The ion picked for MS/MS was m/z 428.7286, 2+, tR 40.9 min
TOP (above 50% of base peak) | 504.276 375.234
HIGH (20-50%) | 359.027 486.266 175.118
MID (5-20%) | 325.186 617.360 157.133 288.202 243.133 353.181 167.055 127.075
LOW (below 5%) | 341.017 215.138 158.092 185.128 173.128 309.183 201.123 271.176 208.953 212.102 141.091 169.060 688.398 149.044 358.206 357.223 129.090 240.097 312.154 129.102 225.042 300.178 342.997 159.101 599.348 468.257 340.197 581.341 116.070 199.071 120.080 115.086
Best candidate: (pyro)-QGALESLR
How sure: very high
Modifications: cyclisation to pyroglutamate on the N-terminus
Elemental formula: C36H61N11O13
Source protein: Interferon-related developmental regulator 2 (IFRD2, Q12894)
Organism: Homo sapiens
Order not fixed by the main ion series: Q1-G2
Assignments: {"int AL-CO": 157.133, "y1-NH3": 158.092, "b2": 169.060, "int SL-CO": 173.128, "y1": 175.118, "int AL": 185.128, "int SL": 201.123, "a3": 212.102, "int LE-CO": 215.138, "b3": 240.097, "int LE": 243.133, "y2-NH3": 271.176, "y2": 288.202, "y5-H2O²⁺": 300.178, "y5²⁺": 309.183, "a4": 325.186, "b4": 353.181, "y3-H2O": 357.223, "y3-NH3": 358.206, "y3": 375.234, "y4-H2O": 486.266, "y4": 504.276, "y5-H2O": 599.348, "y5": 617.360, "y6": 688.398}

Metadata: Origin (species): Homo sapiens. For digestion, trypsin was used. Fragmentation = HCD.